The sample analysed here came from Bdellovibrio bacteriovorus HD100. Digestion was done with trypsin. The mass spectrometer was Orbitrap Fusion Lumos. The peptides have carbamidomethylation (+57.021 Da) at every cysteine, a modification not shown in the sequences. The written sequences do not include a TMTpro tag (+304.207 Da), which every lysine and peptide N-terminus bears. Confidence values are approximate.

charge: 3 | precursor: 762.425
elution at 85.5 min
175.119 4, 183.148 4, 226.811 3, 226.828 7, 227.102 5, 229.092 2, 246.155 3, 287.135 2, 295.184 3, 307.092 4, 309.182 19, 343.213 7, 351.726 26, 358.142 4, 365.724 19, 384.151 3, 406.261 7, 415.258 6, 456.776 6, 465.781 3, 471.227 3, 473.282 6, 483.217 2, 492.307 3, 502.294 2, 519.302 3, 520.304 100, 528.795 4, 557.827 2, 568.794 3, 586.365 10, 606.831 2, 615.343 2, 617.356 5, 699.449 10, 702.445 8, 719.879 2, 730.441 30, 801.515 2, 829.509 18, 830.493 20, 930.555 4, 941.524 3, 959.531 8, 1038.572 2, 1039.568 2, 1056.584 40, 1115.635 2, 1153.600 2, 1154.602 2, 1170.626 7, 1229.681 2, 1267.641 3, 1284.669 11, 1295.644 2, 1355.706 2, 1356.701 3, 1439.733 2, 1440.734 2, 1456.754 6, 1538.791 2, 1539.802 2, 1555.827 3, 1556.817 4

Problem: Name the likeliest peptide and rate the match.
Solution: TNPIVTANNPEMLLNLAR
Match confidence: confident

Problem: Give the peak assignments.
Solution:
mz,ion
520.30,b2
1056.58,y9
730.44,b4
830.49,y7
829.51,b5
1284.67,y11
699.45,y6
586.37,y5
959.53,y8
702.45,a4
406.26,b1
1170.63,y10
473.28,y4
1456.75,y13
227.10,PE internal
617.36,b3
528.80,y9^2
175.12,y1
358.14,PEM internal
930.56,b6
246.16,y2
1555.83,y14
492.31,a2
941.52,y8-H2O
1267.64,y11-NH3
1356.70,y12 M+1
471.23,PEML internal
1039.57,y9-H2O M+1
1440.73,y13-NH3 M+1
801.52,a5
1355.71,y12
719.88,y13-H2O^2
229.09,NN internal
502.29,b2-H2O
1539.80,y14-NH3 M+1
1038.57,y9-H2O
1439.73,y13-NH3
1154.60,y10-NH3 M+1
1538.79,y14-NH3
1229.68,b9
287.14,TAN internal
1115.64,b8
1153.60,y10-NH3

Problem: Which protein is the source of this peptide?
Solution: Transcriptional regulator (lysR, Q6MP58), residues 228 to 245.